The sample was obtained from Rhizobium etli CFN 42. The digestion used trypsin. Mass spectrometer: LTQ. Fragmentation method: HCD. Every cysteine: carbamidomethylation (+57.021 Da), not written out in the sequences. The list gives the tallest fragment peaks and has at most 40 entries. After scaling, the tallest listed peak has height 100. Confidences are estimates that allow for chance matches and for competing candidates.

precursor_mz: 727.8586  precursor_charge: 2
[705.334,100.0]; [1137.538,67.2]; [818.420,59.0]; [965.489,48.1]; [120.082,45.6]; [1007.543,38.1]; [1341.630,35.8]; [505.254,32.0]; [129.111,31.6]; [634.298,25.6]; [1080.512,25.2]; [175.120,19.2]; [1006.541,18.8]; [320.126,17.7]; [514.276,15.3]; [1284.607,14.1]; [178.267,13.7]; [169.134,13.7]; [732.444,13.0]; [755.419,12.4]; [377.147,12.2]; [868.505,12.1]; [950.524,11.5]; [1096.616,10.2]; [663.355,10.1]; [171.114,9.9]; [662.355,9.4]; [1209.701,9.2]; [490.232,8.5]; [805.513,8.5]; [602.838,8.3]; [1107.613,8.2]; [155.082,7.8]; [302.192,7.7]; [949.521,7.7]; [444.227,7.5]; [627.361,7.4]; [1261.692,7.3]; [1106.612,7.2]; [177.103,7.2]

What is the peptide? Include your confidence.
IGFGDFIAEGSWR
How sure: almost certain, 99%

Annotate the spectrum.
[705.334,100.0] [y6]; [1137.538,67.2] [y10]; [818.420,59.0] [y7]; [965.489,48.1] [y8]; [120.082,45.6] [imm(F)]; [1007.543,38.1] [?]; [1341.630,35.8] [y12]; [505.254,32.0] [y4]; [129.111,31.6] [?]; [634.298,25.6] [y5]; [1080.512,25.2] [y9]; [175.120,19.2] [y1]; [1006.541,18.8] [?]; [320.126,17.7] [int. FGD]; [514.276,15.3] [?]; [1284.607,14.1] [y11]; [178.267,13.7] [?]; [169.134,13.7] [?]; [732.444,13.0] [?]; [755.419,12.4] [?]; [377.147,12.2] [int. GFGD]; [868.505,12.1] [?]; [950.524,11.5] [?]; [1096.616,10.2] [?]; [663.355,10.1] [?]; [171.114,9.9] [b2]; [662.355,9.4] [?]; [1209.701,9.2] [?]; [490.232,8.5] [b5]; [805.513,8.5] [?]; [602.838,8.3] [?]; [1107.613,8.2] [?]; [155.082,7.8] [?]; [302.192,7.7] [?]; [949.521,7.7] [?]; [444.227,7.5] [?]; [627.361,7.4] [?]; [1261.692,7.3] [?]; [1106.612,7.2] [?]; [177.103,7.2] [?]
Likely co-fragmented peptide: FPLDLLQIGPGQR, charge 2, m/z 727.42; its peaks: 514.276 -> y5 | 627.361 -> y6 | 755.419 -> y7 | 868.505 -> y8 | 1096.616 -> y10 | 1209.701 -> y11